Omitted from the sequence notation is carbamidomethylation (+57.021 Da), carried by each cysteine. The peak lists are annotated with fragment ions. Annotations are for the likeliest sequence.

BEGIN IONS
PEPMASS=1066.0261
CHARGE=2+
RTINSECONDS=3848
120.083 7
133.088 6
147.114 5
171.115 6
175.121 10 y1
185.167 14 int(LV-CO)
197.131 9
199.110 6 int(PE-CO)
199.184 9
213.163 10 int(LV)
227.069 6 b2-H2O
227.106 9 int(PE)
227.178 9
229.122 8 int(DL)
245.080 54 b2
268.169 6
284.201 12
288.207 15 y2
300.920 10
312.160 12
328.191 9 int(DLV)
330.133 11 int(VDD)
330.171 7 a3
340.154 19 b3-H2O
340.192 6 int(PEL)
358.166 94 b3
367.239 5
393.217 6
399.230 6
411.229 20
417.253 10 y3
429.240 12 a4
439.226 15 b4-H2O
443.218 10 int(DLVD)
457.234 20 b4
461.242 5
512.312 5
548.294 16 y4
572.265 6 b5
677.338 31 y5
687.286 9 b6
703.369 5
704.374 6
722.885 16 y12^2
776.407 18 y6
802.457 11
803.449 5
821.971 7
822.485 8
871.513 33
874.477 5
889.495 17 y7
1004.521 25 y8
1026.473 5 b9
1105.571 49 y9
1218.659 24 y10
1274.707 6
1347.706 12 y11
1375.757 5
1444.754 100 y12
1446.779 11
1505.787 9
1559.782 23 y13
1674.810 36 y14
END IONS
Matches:
  EDLVDDPELTDLVEMEIR 0.99
Molecular formula: C90H147N21O36S | Theoretical neutral mass: 2130.0038 Da | Mass error: +15.9 ppm | Bond coverage: 16 of 17 | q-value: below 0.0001 | Source protein: Elongation factor Tu (tuf, A0AAW8R7R3) | Neutral mass: 2130.038 Da | Stretches of unproven order: E1-D2

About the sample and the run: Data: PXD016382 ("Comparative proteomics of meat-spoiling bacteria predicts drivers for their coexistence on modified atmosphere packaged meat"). Sample conditions: material: bacterial cells; medium: meat simulation medium; time: exponential growth phase. Digestion enzyme: trypsin. Recorded with HCD fragmentation (instrument: Q Exactive HF-X).